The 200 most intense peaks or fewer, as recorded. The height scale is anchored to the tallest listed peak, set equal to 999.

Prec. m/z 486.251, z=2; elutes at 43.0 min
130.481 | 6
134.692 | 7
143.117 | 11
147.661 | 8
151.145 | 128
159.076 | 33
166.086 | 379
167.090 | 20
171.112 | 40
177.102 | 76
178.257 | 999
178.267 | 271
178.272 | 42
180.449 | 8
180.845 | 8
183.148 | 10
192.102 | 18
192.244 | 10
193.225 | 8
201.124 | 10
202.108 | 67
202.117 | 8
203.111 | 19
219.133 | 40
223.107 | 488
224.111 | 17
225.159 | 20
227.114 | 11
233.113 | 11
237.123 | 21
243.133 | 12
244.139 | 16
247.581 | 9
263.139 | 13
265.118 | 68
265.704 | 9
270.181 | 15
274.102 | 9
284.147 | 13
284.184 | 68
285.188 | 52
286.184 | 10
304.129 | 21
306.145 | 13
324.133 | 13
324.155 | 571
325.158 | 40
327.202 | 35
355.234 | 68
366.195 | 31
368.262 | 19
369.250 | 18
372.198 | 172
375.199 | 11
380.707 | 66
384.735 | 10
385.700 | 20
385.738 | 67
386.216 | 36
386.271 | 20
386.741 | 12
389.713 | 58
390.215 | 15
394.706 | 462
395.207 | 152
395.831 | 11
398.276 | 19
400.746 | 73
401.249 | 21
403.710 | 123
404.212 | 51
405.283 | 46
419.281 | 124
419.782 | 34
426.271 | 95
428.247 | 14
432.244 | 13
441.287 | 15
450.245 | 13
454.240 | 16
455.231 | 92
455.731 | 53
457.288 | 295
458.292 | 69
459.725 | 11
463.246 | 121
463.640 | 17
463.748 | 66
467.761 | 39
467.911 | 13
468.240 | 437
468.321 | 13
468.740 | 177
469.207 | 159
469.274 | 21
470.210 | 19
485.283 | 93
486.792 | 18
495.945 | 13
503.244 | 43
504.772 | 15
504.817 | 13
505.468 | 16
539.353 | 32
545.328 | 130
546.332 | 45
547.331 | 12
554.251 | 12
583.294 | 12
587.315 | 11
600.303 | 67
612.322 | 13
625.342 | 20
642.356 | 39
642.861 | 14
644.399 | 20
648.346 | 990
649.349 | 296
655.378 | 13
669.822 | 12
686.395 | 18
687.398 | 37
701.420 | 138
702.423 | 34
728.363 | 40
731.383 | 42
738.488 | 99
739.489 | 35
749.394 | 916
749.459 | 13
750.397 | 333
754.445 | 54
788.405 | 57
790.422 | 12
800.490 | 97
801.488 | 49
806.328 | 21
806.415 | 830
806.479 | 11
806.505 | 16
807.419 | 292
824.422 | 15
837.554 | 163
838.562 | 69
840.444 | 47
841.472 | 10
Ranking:
1. SRGALYTGF [very high, 99%]
Mods: none; Bonds covered: 5 of 8; From protein: HLA class II histocompatibility antigen gamma chain (CD74, P04233); Position in protein: 45-53; Species: Homo sapiens; Neutral mass: 970.487 Da
Fragment annotation:
int TG: 159.08
y1: 166.09
y1 isotope: 167.09
y2: 223.11
y2 isotope: 224.11
b2-NH3: 227.11
int YT-CO: 237.12
b2: 244.14
int YT: 265.12
y3-H2O: 306.15
y3: 324.16
y3 isotope: 325.16
b7-H2O^2: 366.20
b4: 372.20
b7^2: 375.20
b8-H2O^2: 394.71
b8-H2O^2 isotope: 395.21
b8^2: 403.71
b8^2 isotope: 404.21
y4-H2O: 469.21
y4-H2O isotope: 470.21
y5: 600.30
b6: 648.35
b6 isotope: 649.35
y7: 728.36
b7-H2O: 731.38
b7: 749.39
b7 isotope: 750.40
b8-H2O: 788.41
b8: 806.42
b8 isotope: 807.42

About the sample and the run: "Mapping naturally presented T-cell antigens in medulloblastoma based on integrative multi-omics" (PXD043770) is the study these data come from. Sample origin: Homo sapiens. Sample conditions: material: brain tumor tissue; clinical group: medulloblastoma; extract: HLA class I immunoprecipitation (W6/32). There was no protease digestion in this experiment. Tandem mass spectra were obtained on Orbitrap Fusion Lumos by means of CID fragmentation.